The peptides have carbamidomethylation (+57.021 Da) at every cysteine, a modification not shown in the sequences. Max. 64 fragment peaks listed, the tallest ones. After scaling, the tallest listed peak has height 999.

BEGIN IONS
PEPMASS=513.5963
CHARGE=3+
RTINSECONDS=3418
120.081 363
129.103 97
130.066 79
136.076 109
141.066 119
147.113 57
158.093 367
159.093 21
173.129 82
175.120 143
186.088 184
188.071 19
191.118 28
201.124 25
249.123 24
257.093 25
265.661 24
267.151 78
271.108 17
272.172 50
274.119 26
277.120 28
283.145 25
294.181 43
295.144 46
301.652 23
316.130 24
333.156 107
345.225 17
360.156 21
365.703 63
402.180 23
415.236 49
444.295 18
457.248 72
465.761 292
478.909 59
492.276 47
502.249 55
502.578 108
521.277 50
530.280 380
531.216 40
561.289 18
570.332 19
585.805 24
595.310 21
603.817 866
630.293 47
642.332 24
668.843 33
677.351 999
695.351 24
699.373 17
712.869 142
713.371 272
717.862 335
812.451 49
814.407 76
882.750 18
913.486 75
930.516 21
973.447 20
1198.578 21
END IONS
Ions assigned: 175.12 = y1 +R | 265.66 = y4++ +AQR | 365.70 = y6++ +AE | 415.24 = y7++ +V | 930.52 = y8 +T | 465.76 = y8++ | 530.28 = y9++ +E | 603.82 = y10++ +F | 677.35 = y11++ +F | 712.87 = y12++ +A | 186.09 = b2 +NA | 333.16 = b3 +F | 642.33 = y5-NH3 | 713.37 = y6-NH3 | 913.49 = y8-NH3 | 457.25 = y8-NH3++ | 521.28 = y9-H2O++ | 668.84 = y11-NH3++ | 316.13 = b3-NH3 | 158.09 = a2 | 173.13 = internal TV-CO | 201.12 = internal TV | 249.12 = internal FE-CO | 267.15 = internal FF-CO | 277.12 = internal FE | 295.14 = internal FF | 120.08 = immonium F
Proposed sequence: NAFFETVAEAQRR (confidence 99%)
Calculated mass: 1537.7637 Da
Mass error: +2.2 ppm
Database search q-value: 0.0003
Order not shown by the fragments: A8-E9, A10-R12

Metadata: Protease: trypsin. MS/MS on Q Exactive, fragmentation by HCD.